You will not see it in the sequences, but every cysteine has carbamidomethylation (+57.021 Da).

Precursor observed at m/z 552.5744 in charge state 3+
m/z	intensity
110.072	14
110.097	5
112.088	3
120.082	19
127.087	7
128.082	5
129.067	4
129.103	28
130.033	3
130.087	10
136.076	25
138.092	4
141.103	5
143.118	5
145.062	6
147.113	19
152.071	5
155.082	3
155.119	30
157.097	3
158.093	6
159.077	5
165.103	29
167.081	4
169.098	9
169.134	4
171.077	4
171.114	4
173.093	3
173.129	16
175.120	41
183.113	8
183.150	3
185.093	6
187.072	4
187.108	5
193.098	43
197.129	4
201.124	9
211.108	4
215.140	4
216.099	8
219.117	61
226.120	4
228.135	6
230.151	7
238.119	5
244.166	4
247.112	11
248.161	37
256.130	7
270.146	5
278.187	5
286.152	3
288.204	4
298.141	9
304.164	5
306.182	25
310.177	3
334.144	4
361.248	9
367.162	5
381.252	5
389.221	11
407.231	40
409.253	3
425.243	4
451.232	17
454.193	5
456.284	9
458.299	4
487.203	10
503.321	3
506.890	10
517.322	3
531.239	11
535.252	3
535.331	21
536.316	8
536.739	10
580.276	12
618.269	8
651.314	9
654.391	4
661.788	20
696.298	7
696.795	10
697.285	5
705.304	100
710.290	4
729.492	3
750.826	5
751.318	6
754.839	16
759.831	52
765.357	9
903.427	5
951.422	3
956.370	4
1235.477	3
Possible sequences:
  M[Oxidation]VSSYVGENAEFER + a sodium ion in place of a proton (+21.982 Da) (site open) (highly likely, 90%)
Protein: Succinyl-CoA:3-ketoacid coenzyme A transferase 1, mitochondrial (OXCT1, P55809)
Measured neutral mass: 1654.701 Da
Assignments:
  175.120 y1
  304.164 y2
  451.232 y3
  226.120 y3++
  580.276 y4
  651.314 y5
  765.357 y6
  487.203 y8++
  536.739 y9++
  618.269 y10++
  661.788 y11++
  705.304 y12++
  754.839 y13++
  247.112 b2
  334.144 b3
  158.093 y1-NH3
  286.152 y2-H2O
  956.370 y8-NH3
  696.298 y12-H2O++
  696.795 y12-NH3++
  183.113 b2-CH4SO
  270.146 b3-CH4SO
  219.117 a2
  531.239 parent-CH4SO+++
  112.088 R-NH3 immonium
  120.082 F immonium
  136.076 Y immonium

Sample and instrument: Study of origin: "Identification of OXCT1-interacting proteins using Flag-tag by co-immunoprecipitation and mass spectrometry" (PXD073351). In terms of species, the sample is from Homo sapiens. Experimental condition: strain: Huh7; material: cells; extract: Flag immunoprecipitate, in-gel trypsin digest. Digestion was done with trypsin. The instrument in this experiment was Q Exactive HF-X; ions were fragmented by HCD.